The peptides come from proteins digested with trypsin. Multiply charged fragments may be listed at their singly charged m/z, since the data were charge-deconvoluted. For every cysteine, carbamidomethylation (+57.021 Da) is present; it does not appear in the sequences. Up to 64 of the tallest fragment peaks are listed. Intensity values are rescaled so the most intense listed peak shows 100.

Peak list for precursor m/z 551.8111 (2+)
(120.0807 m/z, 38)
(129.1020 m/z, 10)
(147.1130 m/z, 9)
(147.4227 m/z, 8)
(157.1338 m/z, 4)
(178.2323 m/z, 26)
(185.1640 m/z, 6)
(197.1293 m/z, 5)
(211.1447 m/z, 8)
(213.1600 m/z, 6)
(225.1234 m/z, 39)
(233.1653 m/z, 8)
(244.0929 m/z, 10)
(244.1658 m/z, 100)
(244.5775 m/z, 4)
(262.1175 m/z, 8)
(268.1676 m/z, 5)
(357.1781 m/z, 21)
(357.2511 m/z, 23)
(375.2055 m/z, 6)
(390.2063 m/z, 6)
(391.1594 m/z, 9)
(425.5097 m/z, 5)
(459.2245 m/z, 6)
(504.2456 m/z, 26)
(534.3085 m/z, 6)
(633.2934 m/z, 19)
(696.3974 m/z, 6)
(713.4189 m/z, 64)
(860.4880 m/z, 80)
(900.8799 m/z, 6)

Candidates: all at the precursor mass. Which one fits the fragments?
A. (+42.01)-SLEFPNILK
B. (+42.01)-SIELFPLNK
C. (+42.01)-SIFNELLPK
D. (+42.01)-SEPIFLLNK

Answer: C

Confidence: high, 99%
Matched peaks:
120.0807: imm F
129.1020: y1-H2O
147.1130: y1
211.1447: internal-LP
225.1234: b2-H2O
244.0929: internal-NE
244.1658: y2
262.1175: internal-FN
357.1781: internal-NEL
357.2511: y3
375.2055: internal-IFN
390.2063: b3
391.1594: internal-FNE
504.2456: b4
633.2934: b5
696.3974: y6-NH3
713.4189: y6
860.4880: y7